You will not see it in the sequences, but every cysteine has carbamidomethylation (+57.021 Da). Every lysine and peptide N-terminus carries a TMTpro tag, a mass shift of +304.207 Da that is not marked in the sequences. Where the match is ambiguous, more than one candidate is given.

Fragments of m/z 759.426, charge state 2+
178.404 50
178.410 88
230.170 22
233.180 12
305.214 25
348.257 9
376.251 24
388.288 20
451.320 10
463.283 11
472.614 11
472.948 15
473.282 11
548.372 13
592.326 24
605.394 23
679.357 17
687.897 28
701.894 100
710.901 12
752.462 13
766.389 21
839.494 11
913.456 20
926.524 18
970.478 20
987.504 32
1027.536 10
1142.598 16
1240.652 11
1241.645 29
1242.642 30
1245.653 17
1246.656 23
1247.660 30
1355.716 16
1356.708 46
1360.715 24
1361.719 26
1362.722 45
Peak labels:
548.372: y2
605.394: y3
752.462: y4
839.494: y5
926.524: y6
1142.598: y8
376.251: b1
463.283: b2
592.326: b3
679.357: b4
766.389: b5
913.456: b6
970.478: b7
701.894: b8++
348.257: a1
305.214: intact tag
Potential peptides:
1. ASESSFGKP [0.99]
Molecular formula: C55[13C]14H110N12[15N]4O21 | Monoisotopic mass: 1516.8383 Da | Intensity explained: 37% | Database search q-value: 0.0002 | From protein: Lysine-specific demethylase 3A (KDM3A, Q9Y4C1) | Protein positions: 1313-1321 | Precursor neutral mass: 1516.837 Da

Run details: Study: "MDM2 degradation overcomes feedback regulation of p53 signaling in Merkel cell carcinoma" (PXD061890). The biological source of the sample is Homo sapiens. The proteins had been digested by trypsin. Acquisition details: instrument Orbitrap Fusion Lumos, fragmentation HCD.